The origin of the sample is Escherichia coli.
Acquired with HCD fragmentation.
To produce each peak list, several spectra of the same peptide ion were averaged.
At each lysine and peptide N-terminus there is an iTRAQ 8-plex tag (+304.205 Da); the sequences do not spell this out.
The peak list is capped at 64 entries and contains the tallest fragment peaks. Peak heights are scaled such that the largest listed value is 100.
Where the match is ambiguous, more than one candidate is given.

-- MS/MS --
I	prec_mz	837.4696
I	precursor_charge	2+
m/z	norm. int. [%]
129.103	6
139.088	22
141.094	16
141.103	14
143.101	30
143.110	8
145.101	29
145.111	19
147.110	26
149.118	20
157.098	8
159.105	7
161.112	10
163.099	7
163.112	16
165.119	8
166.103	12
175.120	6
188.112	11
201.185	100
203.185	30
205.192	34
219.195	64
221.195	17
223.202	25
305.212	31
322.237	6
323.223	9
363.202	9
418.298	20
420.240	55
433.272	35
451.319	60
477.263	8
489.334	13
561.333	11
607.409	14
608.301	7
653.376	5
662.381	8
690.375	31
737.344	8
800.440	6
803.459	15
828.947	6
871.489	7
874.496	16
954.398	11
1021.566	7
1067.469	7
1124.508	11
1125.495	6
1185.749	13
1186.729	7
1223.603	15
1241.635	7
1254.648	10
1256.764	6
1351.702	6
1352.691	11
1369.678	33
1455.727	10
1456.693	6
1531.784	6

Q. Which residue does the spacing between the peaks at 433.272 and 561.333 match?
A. gap=128.061; residue=glutamine (Q); residue mass=128.059

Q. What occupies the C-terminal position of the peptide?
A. That is lysine (K).

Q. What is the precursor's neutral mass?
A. 1672.925 Da, which is the difference m/z − 1.00728 multiplied by 2.

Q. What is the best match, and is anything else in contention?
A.
- QQEIAFSDK: 0.99

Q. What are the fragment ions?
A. 451.319 -> y(1)+, 433.272 -> b(1)+, 305.212 -> whole tag, 690.375 -> b(3)+, 874.496 -> b(5)+, 803.459 -> b(4)+, 561.333 -> b(2)+, 662.381 -> a(3)+, 1021.566 -> b(6)+, 871.489 -> y(5)+, 800.440 -> y(4)+, 828.947 -> prec-NH3++, 653.376 -> y(3)+

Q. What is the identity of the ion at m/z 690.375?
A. The ion b(3)+ accounts for m/z 690.375: the first 3 residues (QQE), charge 1+.

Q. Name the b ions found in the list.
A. b1, b2, b3, b4, b5 and b6.